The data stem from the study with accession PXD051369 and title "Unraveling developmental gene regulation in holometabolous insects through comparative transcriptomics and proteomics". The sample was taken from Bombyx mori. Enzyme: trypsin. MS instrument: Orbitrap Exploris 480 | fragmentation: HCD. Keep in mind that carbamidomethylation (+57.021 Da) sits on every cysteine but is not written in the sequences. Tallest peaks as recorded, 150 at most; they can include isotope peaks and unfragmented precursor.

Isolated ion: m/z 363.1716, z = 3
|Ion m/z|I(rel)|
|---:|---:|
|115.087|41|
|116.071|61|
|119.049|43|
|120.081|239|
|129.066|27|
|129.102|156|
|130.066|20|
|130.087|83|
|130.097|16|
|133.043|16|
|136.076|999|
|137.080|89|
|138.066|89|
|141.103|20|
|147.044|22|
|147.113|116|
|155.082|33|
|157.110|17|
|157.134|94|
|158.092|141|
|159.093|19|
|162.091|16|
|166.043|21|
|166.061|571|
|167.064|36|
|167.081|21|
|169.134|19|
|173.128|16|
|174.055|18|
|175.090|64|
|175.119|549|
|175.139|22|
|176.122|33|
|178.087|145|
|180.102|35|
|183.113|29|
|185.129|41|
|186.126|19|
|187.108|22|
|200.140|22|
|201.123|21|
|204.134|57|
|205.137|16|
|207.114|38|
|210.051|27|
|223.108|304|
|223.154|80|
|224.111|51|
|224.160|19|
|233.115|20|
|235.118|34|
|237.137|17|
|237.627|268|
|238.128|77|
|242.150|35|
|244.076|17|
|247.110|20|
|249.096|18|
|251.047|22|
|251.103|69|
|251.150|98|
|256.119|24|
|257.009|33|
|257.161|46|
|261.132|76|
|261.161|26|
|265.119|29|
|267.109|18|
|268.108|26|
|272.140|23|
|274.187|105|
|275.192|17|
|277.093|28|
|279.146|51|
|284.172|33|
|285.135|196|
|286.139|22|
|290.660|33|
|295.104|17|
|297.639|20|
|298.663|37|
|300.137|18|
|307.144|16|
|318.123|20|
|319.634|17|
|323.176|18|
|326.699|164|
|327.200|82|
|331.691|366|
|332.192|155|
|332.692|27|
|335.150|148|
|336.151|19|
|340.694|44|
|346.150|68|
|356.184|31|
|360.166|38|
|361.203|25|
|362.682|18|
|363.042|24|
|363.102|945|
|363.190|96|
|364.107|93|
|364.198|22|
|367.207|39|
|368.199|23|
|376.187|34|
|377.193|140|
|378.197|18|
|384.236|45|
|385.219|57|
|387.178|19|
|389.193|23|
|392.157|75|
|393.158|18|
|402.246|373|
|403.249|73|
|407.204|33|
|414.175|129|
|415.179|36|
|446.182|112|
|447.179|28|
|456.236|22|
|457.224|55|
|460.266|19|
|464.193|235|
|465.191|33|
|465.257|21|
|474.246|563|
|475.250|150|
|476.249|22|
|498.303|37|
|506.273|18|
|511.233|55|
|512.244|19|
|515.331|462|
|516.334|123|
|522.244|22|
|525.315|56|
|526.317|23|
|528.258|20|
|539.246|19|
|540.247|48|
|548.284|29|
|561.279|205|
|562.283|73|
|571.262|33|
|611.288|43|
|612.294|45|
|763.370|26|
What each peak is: imm(F) at 120.081, imm(C(cam)) at 133.043, y1-H2O at 157.110, y1-NH3 at 158.092, y1 at 175.119, y1 M+1 at 176.122, b4-H2O++ at 247.110, b4++ at 256.119, b2 at 285.135, b2 M+1 at 286.139, y2-NH3 at 318.123, y2 at 335.150, y2 M+1 at 336.151, b3 at 414.175, b3 M+1 at 415.179, y3-H2O at 446.182, y3 at 464.193, b4 at 511.233
Best candidate: FHEPIECR, probability 0.99
Modifications: only the fixed ones
Chemical formula: C47H70N14O14S
Monoisotopic mass: 1086.4917 Da
Matched intensity: 16%
Cleavages seen: 6 of 7
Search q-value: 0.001
Taxon: Bombyx mori
Observed mass: 1086.493 Da